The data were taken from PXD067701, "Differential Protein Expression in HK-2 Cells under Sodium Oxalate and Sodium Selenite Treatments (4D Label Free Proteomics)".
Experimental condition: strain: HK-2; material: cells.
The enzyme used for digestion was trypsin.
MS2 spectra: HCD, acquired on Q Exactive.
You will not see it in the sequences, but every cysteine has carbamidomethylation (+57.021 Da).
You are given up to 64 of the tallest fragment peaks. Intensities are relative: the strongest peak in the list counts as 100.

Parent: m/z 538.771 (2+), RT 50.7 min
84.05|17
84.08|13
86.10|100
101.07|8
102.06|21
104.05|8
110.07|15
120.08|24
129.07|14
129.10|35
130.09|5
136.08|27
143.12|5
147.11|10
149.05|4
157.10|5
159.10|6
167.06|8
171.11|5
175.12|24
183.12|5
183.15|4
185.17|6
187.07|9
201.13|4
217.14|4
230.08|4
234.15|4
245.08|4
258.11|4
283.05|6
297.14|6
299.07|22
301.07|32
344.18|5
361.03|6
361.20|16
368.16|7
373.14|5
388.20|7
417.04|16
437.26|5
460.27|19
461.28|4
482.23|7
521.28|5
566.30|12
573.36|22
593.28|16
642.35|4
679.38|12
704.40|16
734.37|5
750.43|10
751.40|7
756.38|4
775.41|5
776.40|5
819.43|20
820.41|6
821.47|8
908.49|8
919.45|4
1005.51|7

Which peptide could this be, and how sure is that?
- AGEDMLVWR	99%

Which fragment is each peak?
imm E-H2O (84.05), imm L/I (86.10), a2 (101.07), imm E (102.06), imm M (104.05), b2 (129.07), y1 (175.12), b3 (258.11), y2-NH3 (344.18), y2 (361.20), b4 (373.14), y3 (460.27), y4 (573.36), y5 (704.40), y6 (819.43), y8 (1005.51)